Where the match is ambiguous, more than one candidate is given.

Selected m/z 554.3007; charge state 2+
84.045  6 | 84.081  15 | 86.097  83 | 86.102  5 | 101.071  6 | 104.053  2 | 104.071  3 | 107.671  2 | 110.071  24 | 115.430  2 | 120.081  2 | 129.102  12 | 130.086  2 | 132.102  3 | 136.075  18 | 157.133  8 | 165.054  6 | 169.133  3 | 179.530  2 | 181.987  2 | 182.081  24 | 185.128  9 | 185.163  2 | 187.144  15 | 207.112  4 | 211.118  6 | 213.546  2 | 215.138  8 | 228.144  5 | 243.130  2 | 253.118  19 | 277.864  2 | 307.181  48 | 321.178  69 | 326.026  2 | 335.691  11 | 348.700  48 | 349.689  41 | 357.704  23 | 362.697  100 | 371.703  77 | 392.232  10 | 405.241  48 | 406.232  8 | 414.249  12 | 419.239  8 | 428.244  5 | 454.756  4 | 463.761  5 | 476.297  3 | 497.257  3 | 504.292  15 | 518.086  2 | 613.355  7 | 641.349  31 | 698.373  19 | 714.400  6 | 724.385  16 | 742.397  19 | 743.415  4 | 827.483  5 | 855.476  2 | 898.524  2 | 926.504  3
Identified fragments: 86.097 is imm. L/I, 110.071 is imm. H, 136.075 is imm. Y, 157.133 is internal IA-CO, 182.081 is y1, 185.128 is internal IA, 187.144 is internal TI-CO, 211.118 is b2-NH3, 215.138 is internal TI, 228.144 is b2, 253.118 is y2, 321.178 is b5++, 362.697 is b6-H2O++, 371.703 is b6++, 419.239 is b7-H2O++, 428.244 is b7++, 454.756 is b8-H2O++, 463.761 is b8++, 476.297 is a4, 504.292 is b4, 613.355 is a5, 641.349 is b5, 714.400 is a6, 724.385 is b6-H2O, 742.397 is b6, 827.483 is a7, 855.476 is b7
Ranking: {"ARIYHTIAY": 0.99}
Modifications: none
Molecular formula: C52H78N14O13
Calculated monoisotopic mass: 1106.5873 Da
Precursor mass error: -0.4 ppm
Backbone bonds with an ion: 6 of 8
Protein: Microsomal glutathione S-transferase 1 (MGST1, P10620)
Position in protein: 113-121
Species: Homo sapiens
Precursor neutral mass: 1106.587 Da
Residues the ladder does not order: A1-R2, I3-Y4

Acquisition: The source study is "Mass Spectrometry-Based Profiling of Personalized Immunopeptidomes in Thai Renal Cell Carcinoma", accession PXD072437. Sample: Homo sapiens. Experimental condition: material: kidney tumour tissue; clinical group: renal cell carcinoma; extract: HLA class I immunopeptides (W6/32 immunoprecipitation); fraction: 1. Peptides analyzed as is, no protease digest. Data were collected on Q Exactive HF.